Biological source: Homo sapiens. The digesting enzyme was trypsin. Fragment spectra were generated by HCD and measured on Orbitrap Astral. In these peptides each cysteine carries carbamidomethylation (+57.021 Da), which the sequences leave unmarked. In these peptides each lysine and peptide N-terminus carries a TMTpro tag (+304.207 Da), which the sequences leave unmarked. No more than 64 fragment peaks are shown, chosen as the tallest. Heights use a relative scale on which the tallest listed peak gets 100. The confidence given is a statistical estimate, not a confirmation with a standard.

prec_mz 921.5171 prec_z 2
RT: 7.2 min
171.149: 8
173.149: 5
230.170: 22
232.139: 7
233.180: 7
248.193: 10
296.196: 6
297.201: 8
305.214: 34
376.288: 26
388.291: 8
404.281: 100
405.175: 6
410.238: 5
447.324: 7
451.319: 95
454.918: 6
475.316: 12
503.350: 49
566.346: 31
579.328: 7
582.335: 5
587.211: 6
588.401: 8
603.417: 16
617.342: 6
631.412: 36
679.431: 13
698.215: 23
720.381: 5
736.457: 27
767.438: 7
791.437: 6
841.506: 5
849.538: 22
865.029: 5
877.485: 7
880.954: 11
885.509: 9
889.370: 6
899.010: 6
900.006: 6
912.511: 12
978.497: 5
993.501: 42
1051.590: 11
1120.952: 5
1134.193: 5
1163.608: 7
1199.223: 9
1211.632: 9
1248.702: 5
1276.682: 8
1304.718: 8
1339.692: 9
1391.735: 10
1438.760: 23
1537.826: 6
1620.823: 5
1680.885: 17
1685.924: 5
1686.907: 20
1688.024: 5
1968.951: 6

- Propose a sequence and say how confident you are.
  VVQCSDLGLDK
ID confidence: almost certain, 99%
Lower-ranked matches: none close

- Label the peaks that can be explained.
  305.214 intact tag | 376.288 a1+ | 404.281 b1+ | 451.319 y1+ | 503.350 b2+ | 566.346 y2+ | 603.417 a3+ | 631.412 b3+ | 679.431 y3+ | 736.457 y4+ | 791.437 b4+ | 849.538 y5+ | 912.511 p-H2O++ | 993.501 b6+ | 1051.590 y7+ | 1163.608 b8+ | 1211.632 y8+ | 1248.702 a9+ | 1276.682 b9+ | 1339.692 y9+ | 1391.735 b10+ | 1438.760 y10+

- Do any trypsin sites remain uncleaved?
  No site was missed.

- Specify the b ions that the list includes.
  b1, b2, b3, b4, b6, b8, b9 and b10.

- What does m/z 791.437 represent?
  The peak at m/z 791.437 comes from b4+, that is, the first 4 residues (VVQC), charge 1+.

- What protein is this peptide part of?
  Decorin (DCN, P07585), residues 64 to 74.